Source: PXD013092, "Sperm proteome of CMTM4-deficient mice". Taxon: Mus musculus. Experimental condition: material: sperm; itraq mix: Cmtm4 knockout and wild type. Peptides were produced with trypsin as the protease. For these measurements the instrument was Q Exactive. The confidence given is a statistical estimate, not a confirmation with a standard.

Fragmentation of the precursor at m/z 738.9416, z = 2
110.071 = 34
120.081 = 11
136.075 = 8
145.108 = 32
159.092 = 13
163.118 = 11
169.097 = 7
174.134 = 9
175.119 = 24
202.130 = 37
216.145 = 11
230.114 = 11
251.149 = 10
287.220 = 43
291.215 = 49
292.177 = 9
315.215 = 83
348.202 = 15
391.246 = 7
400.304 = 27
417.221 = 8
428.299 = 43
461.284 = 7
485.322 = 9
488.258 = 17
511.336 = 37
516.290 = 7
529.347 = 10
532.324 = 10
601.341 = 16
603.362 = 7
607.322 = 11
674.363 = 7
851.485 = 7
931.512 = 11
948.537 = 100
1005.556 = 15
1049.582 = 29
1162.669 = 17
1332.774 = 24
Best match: [iTRAQ4plex]-GLLTPLHLAAGNR [very strong]
Elemental formula: C63[13C]3H113N20[15N]O17
Precursor error: -0.5 ppm
Share of listed intensity explained: 76%
Bond coverage: 9 of 12
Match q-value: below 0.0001
Species: Mus musculus
Order not fixed by the main ion series: L6-H7, A10-N12
Assignments: 110.071 [H immonium], 145.108 [intact tag], 174.134 [a1], 175.119 [y1], 202.130 [b1], 251.149 [internal LH], 287.220 [a2], 315.215 [b2], 348.202 [internal PLH], 400.304 [a3], 417.221 [y4], 428.299 [b3], 461.284 [internal PLHL], 488.258 [y5], 511.336 [b4-H2O], 516.290 [y10-H2O^2], 529.347 [b4], 532.324 [internal PLHLA], 601.341 [y6], 603.362 [internal PLHLAA], 851.485 [y8], 931.512 [y9-NH3], 948.537 [y9], 1049.582 [y10], 1162.669 [y11]